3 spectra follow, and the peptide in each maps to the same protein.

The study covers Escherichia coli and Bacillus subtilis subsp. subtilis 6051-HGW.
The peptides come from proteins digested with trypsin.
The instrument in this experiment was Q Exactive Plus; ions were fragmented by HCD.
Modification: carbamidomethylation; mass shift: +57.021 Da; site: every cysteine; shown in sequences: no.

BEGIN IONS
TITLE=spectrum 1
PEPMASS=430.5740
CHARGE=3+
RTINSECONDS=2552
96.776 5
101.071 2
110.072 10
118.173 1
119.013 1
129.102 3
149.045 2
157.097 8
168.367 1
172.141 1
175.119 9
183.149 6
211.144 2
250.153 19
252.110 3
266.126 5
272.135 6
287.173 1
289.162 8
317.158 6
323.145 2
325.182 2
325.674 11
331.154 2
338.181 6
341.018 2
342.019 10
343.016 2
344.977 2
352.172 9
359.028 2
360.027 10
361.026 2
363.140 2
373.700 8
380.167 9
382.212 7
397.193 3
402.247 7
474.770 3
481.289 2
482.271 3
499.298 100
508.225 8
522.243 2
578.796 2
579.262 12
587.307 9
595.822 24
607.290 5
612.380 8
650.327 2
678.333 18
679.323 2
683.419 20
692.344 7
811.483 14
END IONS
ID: VGANHQALPINR (0.99)
Ion assignments:
499.298	y4
595.822	y11^2
683.419	y6
250.153	y4^2
678.333	b7
811.483	y7
110.072	imm. H
380.167	int NHQ
175.119	y1
587.307	y11-NH3^2
612.380	y5
157.097	b2
289.162	y2
402.247	y3
183.149	int LP-CO
272.135	y2-NH3
607.290	b6
266.126	int HQ
474.770	y8^2
129.102	a2
252.110	int NH
482.271	y4-NH3
101.071	imm. Q
323.145	int ANH
211.144	int LP
331.154	b7-NH3^2
481.289	y4-H2O

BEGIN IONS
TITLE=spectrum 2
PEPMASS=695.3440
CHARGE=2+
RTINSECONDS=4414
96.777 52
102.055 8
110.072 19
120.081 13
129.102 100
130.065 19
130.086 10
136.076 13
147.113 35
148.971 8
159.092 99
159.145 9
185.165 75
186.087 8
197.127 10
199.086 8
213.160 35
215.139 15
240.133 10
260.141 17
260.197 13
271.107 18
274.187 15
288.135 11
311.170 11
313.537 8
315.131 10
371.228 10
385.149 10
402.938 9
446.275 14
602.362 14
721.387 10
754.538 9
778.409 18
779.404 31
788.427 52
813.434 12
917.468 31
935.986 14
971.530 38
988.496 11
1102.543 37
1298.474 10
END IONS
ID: WTNAEGEGVWIK (0.99)
Ion assignments:
129.102	y1-H2O
159.092	imm. W
788.427	y7
1102.543	y10
147.113	y1
917.468	y8
260.141	a2
446.275	y3
602.362	y5
260.197	y2
988.496	y9
288.135	b2
385.149	b3-NH3
130.086	y1-NH3
315.131	int NAE
102.055	imm. E

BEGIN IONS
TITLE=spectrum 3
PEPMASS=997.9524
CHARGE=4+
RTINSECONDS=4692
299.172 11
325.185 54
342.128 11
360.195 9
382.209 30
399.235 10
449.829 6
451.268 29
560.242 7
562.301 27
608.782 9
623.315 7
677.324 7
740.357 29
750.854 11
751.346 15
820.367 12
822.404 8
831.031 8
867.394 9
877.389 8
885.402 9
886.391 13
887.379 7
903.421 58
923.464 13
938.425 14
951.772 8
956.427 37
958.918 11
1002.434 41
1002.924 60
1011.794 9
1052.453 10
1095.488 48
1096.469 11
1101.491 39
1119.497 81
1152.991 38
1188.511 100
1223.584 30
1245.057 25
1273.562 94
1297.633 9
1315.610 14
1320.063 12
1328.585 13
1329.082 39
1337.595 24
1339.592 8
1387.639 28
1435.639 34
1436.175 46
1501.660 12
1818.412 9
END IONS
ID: ESPEDKQAAYPVQGIADSVSYDHYDHYTQAGDLYR (0.99)
Ion assignments:
1188.511	y20^2
1273.562	y22^2
1119.497	b10
325.185	int PVQ
1095.488	y18^2
1002.434	y16^2
1329.082	y23-NH3^2
1101.491	b10-H2O
1152.991	y19^2
956.427	b9
1435.639	y25^2
382.209	int PVQG
1223.584	y10
451.268	y3
1245.057	y21^2
1337.595	y23^2
751.346	y12^2
1315.610	b12
938.425	b9-H2O
1328.585	y23-H2O^2
923.464	y8
1501.660	y12
958.918	y15^2
299.172	int QGI
750.854	b14^2
342.128	int PED
399.235	int KQAA
1011.794	y26^3
608.782	b11^2
885.402	b8
360.195	int YPV
867.394	b8-H2O
822.404	y7
877.389	y14^2
677.324	y6-NH3
560.242	b10^2
623.315	y5

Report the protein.
Vegetative catalase (katA, P26901, Bacillus subtilis).

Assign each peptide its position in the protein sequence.
WTNAEGEGVWIK (201-212), VGANHQALPINR (345-356), ESPEDKQAAYPVQGIADSVSYDHYDHYTQAGDLYR (392-426).

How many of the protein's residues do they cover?
12% of the sequence (59 out of 483 residues).